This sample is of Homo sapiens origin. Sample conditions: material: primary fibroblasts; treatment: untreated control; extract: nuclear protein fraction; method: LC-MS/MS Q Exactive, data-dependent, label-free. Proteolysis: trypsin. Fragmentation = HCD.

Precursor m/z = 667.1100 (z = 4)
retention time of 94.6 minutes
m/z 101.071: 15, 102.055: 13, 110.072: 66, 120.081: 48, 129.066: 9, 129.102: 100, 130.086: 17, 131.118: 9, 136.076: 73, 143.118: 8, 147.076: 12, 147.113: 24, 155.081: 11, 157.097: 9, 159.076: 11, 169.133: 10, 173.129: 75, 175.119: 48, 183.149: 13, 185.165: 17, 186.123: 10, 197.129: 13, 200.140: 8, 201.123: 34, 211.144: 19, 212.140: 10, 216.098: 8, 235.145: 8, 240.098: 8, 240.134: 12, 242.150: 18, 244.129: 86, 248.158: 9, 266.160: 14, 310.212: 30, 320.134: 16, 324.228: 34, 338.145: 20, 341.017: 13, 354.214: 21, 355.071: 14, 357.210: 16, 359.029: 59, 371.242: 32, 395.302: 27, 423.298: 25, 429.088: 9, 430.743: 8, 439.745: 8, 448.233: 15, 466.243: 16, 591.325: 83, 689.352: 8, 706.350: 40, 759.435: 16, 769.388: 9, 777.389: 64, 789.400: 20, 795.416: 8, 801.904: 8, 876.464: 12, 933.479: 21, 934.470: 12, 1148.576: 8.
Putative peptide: EAHKPPVFIEKLQNTGVADGYPVR
Conf.: 0.90
Also possible: none
PTMs: none
Elemental formula: C121H189N33O35
Intensity explained: 54%
Protein's organism: Homo sapiens
Precursor neutral mass: 2664.411 Da
Fragment assignments: y1 +R (175.119); y3 +PV (371.242); y3++ (186.123); y5 +GY (591.325); y6 +D (706.350); y7 +A (777.389); y8 +V (876.464); y9 +G (933.479); y11 +NT (1148.576); b3 +EAH (338.145); b4 +K (466.243); b13++ (759.435); y3-NH3 (354.214); b3-H2O (320.134); b4-H2O (448.233); a1 (102.055); internal GV-CO (129.102); internal GV (157.097); internal TG (159.076); internal PV-CO (169.133); internal PV (197.129); internal NT (216.098); internal LQ (242.150); internal HK (266.160); imm. Q (101.071); imm. H (110.072); imm. F (120.081); imm. Y (136.076)